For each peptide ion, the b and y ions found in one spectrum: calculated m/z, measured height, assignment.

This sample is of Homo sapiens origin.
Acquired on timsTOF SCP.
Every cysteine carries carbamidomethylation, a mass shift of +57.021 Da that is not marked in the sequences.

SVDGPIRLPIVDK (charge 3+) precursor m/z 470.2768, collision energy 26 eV
262.140 (rel. int. 43) y2
286.176 (rel. int. 88) y5++
302.135 (rel. int. 42) b3
361.208 (rel. int. 40) y3
474.292 (rel. int. 44) y4
525.837 (rel. int. 62) y9++
554.348 (rel. int. 73) y10++
571.345 (rel. int. 32) y5
611.861 (rel. int. 100) y11++
661.396 (rel. int. 4) y12++
725.394 (rel. int. 41) b7

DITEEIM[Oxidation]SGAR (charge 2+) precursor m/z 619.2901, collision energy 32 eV
330.166 (rel. int. 59) b3
390.210 (rel. int. 46) y4
459.209 (rel. int. 15) b4
537.245 (rel. int. 100) y5
588.251 (rel. int. 29) b5
650.329 (rel. int. 75) y6
701.335 (rel. int. 18) b6
779.372 (rel. int. 58) y7
848.371 (rel. int. 26) b7
908.414 (rel. int. 36) y8
1009.462 (rel. int. 43) y9

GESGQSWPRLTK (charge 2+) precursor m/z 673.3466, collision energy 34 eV
274.103 (rel. int. 59) b3
331.125 (rel. int. 27) b4
361.245 (rel. int. 99) y3
459.183 (rel. int. 72) b5
517.346 (rel. int. 25) y4
546.215 (rel. int. 80) b6
614.398 (rel. int. 56) y5
732.295 (rel. int. 100) b7
800.478 (rel. int. 75) y6
887.510 (rel. int. 58) y7
1199.580 (rel. int. 39) b11

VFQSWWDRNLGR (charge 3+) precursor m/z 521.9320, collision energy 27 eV
345.224 (rel. int. 86) y3
365.701 (rel. int. 71) y6++
458.741 (rel. int. 92) y7++
459.267 (rel. int. 79) y4
551.781 (rel. int. 84) y8++
595.297 (rel. int. 74) y9++
615.369 (rel. int. 54) y5
659.326 (rel. int. 85) y10++
732.860 (rel. int. 100) y11++